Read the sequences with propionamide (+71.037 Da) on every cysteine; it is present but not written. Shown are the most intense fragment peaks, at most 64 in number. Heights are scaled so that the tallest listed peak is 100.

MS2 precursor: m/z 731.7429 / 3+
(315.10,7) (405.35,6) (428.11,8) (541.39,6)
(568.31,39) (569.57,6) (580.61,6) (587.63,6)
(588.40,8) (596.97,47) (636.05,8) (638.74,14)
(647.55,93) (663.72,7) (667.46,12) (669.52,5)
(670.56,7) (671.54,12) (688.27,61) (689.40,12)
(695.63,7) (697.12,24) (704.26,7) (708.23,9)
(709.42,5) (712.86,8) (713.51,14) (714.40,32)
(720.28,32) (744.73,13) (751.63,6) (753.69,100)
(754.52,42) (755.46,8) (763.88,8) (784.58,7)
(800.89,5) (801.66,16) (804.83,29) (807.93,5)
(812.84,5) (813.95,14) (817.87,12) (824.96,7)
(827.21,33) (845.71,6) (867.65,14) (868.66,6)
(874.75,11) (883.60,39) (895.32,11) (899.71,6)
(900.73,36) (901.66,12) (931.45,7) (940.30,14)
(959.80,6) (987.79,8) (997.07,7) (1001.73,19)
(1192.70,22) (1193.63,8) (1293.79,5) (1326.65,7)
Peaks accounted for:
m/z 405.35: y3 +ETR
m/z 568.31: y4 +Y
m/z 667.46: y5 +V
m/z 867.65: y7 +LS
m/z 1192.70: y10 +PDI
m/z 596.97: y10^2
m/z 1293.79: y11 +T
m/z 647.55: y11^2
m/z 697.12: y12^2 +V
m/z 753.69: y13^2 +I
m/z 827.21: y14^2 +F
m/z 883.60: y15^2 +L
m/z 940.30: y16^2 +I
m/z 315.10: b3 +SNL
m/z 541.39: b5 +IL
m/z 801.66: b7 +FI
m/z 900.73: b8 +V
m/z 1001.73: b9 +T
m/z 720.28: b13^2
m/z 763.88: b14^2 +S
m/z 813.95: b15^2 +V
m/z 895.32: b16^2 +Y
m/z 959.80: b17^2 +E
m/z 638.74: y11-H2O^2
m/z 744.73: y13-H2O^2
m/z 874.75: y15-H2O^2
m/z 987.79: y17-H2O^2
m/z 670.56: b6-H2O
m/z 671.54: b6-NH3
m/z 784.58: b7-NH3
m/z 804.83: b15-H2O^2
m/z 688.27: y12-H2O^2 or b6
m/z 868.66: y7 13C
m/z 901.66: b8 13C
m/z 1193.63: y10 13C
Candidate: SNLILFIVTPDILSVYETR, firm
PTMs: none; Monoisotopic mass: 2192.2093 Da; Precursor error: -1.1 ppm; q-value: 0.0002

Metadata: Sample conditions: run type: fraction series; organism: Methanosaeta and Candidatus Velamenicoccus archaeovorus (enrichment culture); material: cells; medium: methanogenic medium with limonene as carbon source; extract: 10 000 S pellet (10kS cells); fraction: gel slice 02. The digest was prepared with trypsin. Recorded with CID fragmentation (instrument: LTQ Orbitrap Velos). Fragment tolerance: 0.5 m/z.